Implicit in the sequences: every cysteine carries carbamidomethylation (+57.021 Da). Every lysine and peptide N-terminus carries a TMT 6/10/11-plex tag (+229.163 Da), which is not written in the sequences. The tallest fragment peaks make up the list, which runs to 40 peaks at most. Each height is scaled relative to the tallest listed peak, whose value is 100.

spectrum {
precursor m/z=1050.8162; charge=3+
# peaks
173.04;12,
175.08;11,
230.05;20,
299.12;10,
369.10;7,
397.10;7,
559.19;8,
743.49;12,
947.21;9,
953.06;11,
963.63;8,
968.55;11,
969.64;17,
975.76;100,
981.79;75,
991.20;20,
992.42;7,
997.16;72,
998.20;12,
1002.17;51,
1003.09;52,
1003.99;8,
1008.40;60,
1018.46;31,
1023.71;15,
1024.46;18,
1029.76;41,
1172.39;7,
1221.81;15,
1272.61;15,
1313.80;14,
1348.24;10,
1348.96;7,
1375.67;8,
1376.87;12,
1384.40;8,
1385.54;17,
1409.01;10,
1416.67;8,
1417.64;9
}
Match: unidentified

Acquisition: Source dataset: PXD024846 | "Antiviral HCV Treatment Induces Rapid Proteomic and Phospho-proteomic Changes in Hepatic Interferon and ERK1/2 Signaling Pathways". Origin (species): Homo sapiens. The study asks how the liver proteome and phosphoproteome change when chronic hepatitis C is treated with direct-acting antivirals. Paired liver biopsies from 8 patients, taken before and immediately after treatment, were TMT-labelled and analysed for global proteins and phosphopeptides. Sample details: material: liver biopsy; clinical group: chronic hepatitis C virus infection; treatment: before and after direct-acting antiviral therapy mixed in TMT plex. Data acquired on Orbitrap Fusion. Fragment m/z values are accurate only to about 0.5.